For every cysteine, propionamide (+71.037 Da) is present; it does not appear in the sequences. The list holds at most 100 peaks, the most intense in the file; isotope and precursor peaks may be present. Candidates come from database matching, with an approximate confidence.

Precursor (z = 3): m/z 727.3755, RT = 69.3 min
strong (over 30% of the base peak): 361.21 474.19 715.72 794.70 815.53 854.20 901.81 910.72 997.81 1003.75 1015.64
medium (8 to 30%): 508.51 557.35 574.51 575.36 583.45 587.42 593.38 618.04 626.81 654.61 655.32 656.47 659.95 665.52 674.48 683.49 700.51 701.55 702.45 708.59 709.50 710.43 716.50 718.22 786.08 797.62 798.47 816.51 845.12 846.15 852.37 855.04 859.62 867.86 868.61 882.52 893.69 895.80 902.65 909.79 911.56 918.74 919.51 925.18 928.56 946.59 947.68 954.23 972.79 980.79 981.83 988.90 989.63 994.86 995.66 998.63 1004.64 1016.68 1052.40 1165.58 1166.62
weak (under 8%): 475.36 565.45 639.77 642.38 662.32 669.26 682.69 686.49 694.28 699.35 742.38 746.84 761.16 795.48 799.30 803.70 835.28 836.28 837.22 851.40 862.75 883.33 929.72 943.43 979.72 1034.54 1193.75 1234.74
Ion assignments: 361.21 (y2+), 474.19 (y3+), 587.42 (y4+), 701.55 (y5+), 815.53 (y6+), 928.56 (y7+), 1015.64 (y8+), 508.51 (y8++), 694.28 (y12++), 794.70 (y14++), 918.74 (y16++), 954.23 (y17++), 997.81 (y18++), 1052.40 (b11+), 1165.58 (b12+), 583.45 (b12++), 626.81 (b13++), 854.20 (b17++), 910.72 (b18++), 1003.75 (b19++), 662.32 (b7-H2O+), 1034.54 (b11-H2O+), 901.81 (b18-H2O++), 593.38 (b6+ or y10++), 683.49 (b14++ or y5-H2O+), 475.36 (y3+ M+1), 702.45 (y5+ M+1), 816.51 (y6+ M+1), 929.72 (y7+ M+1), 1016.68 (y8+ M+1), 1166.62 (b12+ M+1)
Top hit: SVSATFSNNSGISLNNLIWR [firm, 99%]
Modifications: none
Calculated mass: 2179.1022 Da
Error: +1.1 ppm
Matched intensity: 49%
Bond coverage: 14 of 19
Neutral mass: 2179.105 Da
Stretches of unproven order: S1-V2, T5-F6, S7-N8, N9-G11

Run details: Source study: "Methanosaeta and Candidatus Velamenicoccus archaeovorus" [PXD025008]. Conditions of this sample: run type: fraction series; organism: Methanosaeta and Candidatus Velamenicoccus archaeovorus (enrichment culture); material: cells; medium: methanogenic medium with limonene as carbon source; extract: 10 000 S pellet (10kS cells); fraction: gel slice 02. For digestion, trypsin was used. Instrument and fragmentation method: LTQ Orbitrap Velos, CID. MS2 resolution: low (0.5 m/z tolerance).